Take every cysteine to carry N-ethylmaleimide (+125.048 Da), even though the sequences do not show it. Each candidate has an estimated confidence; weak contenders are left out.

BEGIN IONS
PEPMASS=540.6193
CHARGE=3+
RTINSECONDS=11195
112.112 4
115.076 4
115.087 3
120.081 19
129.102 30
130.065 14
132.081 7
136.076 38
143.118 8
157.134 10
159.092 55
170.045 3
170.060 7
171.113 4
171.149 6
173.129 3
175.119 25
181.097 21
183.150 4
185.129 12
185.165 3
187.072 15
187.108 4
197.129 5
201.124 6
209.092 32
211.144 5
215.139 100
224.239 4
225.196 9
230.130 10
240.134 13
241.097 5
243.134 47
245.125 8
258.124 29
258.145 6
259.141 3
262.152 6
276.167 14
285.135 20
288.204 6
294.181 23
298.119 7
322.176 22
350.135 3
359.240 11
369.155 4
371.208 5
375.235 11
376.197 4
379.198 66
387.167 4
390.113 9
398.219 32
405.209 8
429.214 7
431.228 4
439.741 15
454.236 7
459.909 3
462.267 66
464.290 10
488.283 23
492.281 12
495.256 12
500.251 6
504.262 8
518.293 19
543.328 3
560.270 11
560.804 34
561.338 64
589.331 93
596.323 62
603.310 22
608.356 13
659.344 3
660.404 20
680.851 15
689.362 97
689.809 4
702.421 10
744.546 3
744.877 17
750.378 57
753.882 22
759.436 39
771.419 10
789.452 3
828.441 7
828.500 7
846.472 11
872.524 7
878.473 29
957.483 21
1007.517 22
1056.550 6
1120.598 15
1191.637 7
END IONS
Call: LEWALEKFDEALR
How sure: 99%
Mods: none; Calculated monoisotopic mass: 1618.8355 Da; Mass error: +0.3 ppm; Explained intensity: 47%; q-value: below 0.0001; Species: Drosophila melanogaster
Annotation:
ion	m/z
y1	175.119
y2	288.204
y3	359.240
y4	488.283
y5	603.310
y6	750.378
y7	878.473
y7^2	439.741
y8	1007.517
y8^2	504.262
y9	1120.598
y9^2	560.804
y10	1191.637
y10^2	596.323
y11^2	689.362
y11^3	459.909
y12^2	753.882
b2	243.134
b3	429.214
b4	500.251
y7-NH3^2	431.228
y8-H2O^2	495.256
y11-NH3^2	680.851
y12-H2O^2	744.877
a2	215.139
int. AL-CO	157.134
int. AL	185.129
int. WA-CO	230.130
int. EK-H2O	240.134
int. WA	258.124
int. EK	258.145
int. EWA-H2O	369.155
int. WAL	371.208
int. EWA	387.167
imm. F	120.081
imm. W	159.092
Probable co-eluting peptide: FHIPLYGEVVSLSR/3 at m/z 539.63, with y2 262.152, b2 285.135, y3 375.235, b3 398.219, y4 462.267, y5 561.338, b5 608.356, y6 660.404, b6 771.419, y7 789.452, b7 828.441, y8 846.472, b8 957.483, b9 1056.550

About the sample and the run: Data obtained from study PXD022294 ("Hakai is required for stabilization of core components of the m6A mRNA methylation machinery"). Organism: Drosophila melanogaster. S2R+ cells depleted by dsRNA over 6 days, MG132 for 6 h before RIPA lysis; SILAC heavy/light lysates mixed 1:1, in-gel trypsin digestion, C18 StageTips; LC-MS/MS on Q Exactive Plus, MaxQuant quantification. Recorded for this sample: strain: S2R+; material: cells; genotype: control knockdown (lacZ dsRNA). Cleavage enzyme: trypsin. The peptide ions were fragmented by HCD; the mass spectrometer was Q Exactive Plus.